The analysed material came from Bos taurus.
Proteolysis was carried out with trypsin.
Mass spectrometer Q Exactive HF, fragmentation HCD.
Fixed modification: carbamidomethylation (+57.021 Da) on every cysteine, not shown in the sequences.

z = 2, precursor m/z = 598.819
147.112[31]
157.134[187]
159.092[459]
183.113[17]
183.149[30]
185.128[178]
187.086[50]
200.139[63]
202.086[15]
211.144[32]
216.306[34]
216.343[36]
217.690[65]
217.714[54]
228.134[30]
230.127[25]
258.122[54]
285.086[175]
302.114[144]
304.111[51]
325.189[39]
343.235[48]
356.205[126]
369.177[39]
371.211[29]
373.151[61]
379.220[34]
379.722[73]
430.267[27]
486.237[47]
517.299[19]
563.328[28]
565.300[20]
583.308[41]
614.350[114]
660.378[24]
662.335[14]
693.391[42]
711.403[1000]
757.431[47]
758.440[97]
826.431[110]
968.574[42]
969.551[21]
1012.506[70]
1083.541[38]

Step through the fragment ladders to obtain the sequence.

Precursor neutral mass is 1195.623 Da (m/z 598.819, charge state 2+).

Stepping through the y ions from the C-terminus, beginning from water plus a proton (19.018):
y1 147.112: +128.094 = K
y3 343.235: +196.123 = a gap that fits P + V (order open)
y4 430.267: +87.032 = S
y5 517.299: +87.032 = S
y6 614.350: +97.051 = P
y7 711.403: +97.053 = P
y8 826.431: +115.028 = D
y9 1012.506: +186.075 = W
y10 1083.541: +71.035 = A
From the end of the y ladder to the whole peptide (MH+): 113.09 = L/I

b ladder (N-terminus first), start = proton (1.007):
b2 185.128: +184.121 = a gap that fits A + L/I (order open)
b3 371.211: +186.083 = W
b4 486.237: +115.026 = D

From these steps alone: LAWDPPSS<gap 196.123>K. L is written for L/I.

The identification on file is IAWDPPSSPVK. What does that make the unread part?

196.123: PV, 196.121 by calculation
The whole peptide comes to 1195.624 Da, against 1195.623 measured.

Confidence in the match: 99%
Matched peaks: 147.112: y1 | 157.134: a2 | 159.092: Imm-W | 185.128: b2 | 230.127: int. AW-CO | 258.122: int. AW | 302.114: int. WD | 343.235: y3 | 356.205: y7²⁺ | 369.177: int. PPSS | 371.211: b3 | 373.151: int. AWD | 430.267: y4 | 486.237: b4 | 517.299: y5 | 565.300: int. PPSSPV | 614.350: y6 | 662.335: b6-H2O | 693.391: y7-H2O | 711.403: y7 | 826.431: y8 | 1012.506: y9 | 1083.541: y10
Looks chimeric with: NLPLPPPPPPR (2+), giving 228.134: b2 | 325.189: b3 | 563.328: y5 | 660.378: y6 | 757.431: y7